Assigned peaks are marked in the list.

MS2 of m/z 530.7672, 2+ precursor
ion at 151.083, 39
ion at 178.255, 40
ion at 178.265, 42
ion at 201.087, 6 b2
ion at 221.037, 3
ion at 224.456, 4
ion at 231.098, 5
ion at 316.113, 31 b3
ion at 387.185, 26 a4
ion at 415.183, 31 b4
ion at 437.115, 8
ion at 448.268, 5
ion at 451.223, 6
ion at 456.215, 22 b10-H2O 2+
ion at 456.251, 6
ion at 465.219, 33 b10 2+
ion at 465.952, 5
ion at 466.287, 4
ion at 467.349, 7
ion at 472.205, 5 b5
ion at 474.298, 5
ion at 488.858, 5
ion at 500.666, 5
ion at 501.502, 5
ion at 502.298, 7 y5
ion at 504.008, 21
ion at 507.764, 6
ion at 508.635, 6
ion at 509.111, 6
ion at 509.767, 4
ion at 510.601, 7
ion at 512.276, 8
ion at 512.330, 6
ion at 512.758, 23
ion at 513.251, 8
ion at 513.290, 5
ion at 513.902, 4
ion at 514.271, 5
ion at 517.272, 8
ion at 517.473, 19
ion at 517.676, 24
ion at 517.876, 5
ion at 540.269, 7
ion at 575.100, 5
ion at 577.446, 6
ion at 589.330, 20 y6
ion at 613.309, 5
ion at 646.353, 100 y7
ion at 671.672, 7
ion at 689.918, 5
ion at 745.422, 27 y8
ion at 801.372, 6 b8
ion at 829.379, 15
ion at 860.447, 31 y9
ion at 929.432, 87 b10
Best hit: AEDVGSNKGAI (prob. 99%)
Chemical formula: C43H73N13O18
Monoisotopic mass: 1059.5197 Da
Precursor mass error: +0.2 ppm
From protein: Amyloid-beta precursor protein (APP, P05067)
Residues: 692-702
Protein's organism: Homo sapiens
Order not fixed by the main ion series: A1-E2, N7-K8, G9-A10

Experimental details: The sample was prepared from Homo sapiens. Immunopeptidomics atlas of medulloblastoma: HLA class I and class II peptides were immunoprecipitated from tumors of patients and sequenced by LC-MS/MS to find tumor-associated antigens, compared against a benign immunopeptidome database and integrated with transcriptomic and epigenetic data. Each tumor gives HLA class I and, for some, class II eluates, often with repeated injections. Sample details: material: brain tumor tissue; clinical group: medulloblastoma; extract: HLA class I immunoprecipitation (W6/32). The analysis was done without digesting the sample with a protease. Setup: Orbitrap Fusion Lumos, CID.